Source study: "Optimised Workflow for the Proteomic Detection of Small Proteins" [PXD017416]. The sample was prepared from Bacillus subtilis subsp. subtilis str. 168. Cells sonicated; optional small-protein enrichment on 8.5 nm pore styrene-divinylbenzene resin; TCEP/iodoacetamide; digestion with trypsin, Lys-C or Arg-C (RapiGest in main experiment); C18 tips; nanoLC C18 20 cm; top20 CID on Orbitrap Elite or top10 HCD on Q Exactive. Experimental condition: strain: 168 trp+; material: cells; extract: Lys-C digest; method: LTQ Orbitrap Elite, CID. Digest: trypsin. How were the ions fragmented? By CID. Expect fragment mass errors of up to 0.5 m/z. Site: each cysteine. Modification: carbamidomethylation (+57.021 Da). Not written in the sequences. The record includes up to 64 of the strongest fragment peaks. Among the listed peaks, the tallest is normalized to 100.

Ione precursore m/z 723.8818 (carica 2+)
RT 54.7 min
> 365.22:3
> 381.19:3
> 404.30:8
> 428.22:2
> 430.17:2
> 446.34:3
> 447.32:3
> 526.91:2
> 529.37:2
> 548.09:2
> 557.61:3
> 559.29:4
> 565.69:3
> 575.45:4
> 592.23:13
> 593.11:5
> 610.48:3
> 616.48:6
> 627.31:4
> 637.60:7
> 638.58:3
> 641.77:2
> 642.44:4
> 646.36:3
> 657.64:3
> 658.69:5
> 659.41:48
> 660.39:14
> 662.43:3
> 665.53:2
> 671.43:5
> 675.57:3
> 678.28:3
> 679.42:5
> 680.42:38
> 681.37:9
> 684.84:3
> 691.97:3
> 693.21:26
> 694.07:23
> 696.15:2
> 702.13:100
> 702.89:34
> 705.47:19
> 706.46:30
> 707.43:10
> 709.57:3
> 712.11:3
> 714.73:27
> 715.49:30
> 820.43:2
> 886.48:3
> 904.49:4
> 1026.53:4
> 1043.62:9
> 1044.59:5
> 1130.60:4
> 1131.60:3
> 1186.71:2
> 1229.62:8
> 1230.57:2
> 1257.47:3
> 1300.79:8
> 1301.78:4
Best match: [+43.0058]-QRLGEITSDSVAK (75%)
Annotation:
404.30 → y4
610.48 → b5-17
627.31 → b5
707.43 → y7
714.73 → precursor-18^2
820.43 → y8
1026.53 → b9-17
1043.62 → b9
1044.59 → b9+i
1130.60 → b10
1131.60 → b10+i
1229.62 → b11
1230.57 → b11+i
1300.79 → b12
1301.78 → b12+i